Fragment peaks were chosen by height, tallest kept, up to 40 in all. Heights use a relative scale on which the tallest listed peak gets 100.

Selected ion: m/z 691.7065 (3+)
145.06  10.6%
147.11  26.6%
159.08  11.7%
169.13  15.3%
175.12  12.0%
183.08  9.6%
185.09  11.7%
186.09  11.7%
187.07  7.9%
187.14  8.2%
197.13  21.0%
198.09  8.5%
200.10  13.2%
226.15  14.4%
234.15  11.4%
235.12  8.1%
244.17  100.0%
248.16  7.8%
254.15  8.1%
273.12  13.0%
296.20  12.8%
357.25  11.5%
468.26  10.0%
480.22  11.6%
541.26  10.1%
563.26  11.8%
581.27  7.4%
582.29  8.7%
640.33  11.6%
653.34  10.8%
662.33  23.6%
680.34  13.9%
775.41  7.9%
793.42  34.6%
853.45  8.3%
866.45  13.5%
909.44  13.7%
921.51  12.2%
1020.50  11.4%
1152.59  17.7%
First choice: GH[+57.0215]EVTVLKPSAYYVLDPK (doubtful); [+57.0215]-GHEVTVLKPSAYYVLDPK (doubtful)
Fragment annotation under the best match: y2 = 244.17, b7 = 793.42, y1 = 147.11, b6-H2O = 662.33, y10 = 1152.59, y2-H2O = 226.15, b6 = 680.34, b8 = 921.51, b5-H2O = 563.26, internal SA = 159.08, internal PS = 185.09, b4 = 480.22, b7-H2O = 775.41, b5 = 581.27

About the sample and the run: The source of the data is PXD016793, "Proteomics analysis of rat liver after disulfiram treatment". Sample: Rattus norvegicus. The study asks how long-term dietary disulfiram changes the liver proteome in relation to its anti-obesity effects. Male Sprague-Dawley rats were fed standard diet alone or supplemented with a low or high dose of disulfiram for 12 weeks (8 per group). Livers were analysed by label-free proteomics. The enzyme used for digestion was trypsin. Instrument: Q Exactive, HCD.